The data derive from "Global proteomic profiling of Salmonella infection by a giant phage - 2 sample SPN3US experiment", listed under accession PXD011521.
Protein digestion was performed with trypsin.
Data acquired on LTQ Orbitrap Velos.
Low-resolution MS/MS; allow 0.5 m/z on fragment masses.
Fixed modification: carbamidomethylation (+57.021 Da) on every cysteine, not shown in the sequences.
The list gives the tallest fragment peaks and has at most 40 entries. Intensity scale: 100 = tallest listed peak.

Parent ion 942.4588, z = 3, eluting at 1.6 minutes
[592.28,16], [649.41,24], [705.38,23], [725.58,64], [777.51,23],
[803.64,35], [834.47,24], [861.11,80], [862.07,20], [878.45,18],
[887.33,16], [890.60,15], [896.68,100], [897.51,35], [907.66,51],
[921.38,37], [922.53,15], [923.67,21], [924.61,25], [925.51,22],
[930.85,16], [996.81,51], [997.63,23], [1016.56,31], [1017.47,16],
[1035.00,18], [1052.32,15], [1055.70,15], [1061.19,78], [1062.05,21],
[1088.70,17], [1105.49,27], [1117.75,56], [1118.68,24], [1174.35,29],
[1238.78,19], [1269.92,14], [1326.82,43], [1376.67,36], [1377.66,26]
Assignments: 896.68 -> y15++, 861.11 -> y14++, 1061.19 -> y18++, 725.58 -> y12++, 1117.75 -> y19++, 996.81 -> y17++, 921.38 -> b8, 1376.67 -> b12, 803.64 -> y13++, 1174.35 -> y20++, 1105.49 -> b10, 1377.66 -> b12 isotope, 834.47 -> b7, 649.41 -> y5, 705.38 -> b6, 777.51 -> y6, 1238.78 -> y21++, 592.28 -> b5, 890.60 -> y7, 922.53 -> b8 isotope, 1269.92 -> b22++
Call: DYAELLESIADRPDAEM[Oxidation]LQTM[Oxidation]LLR [99%]
Molecular formula: C120H197N31O43S2 | Monoisotopic mass: 2824.3623 Da | Precursor error: -2.7 ppm | Precursor neutral mass: 2824.355 Da | Order not fixed by the main ion series: D1-A3, P13-M17, T20-L22, L23-R24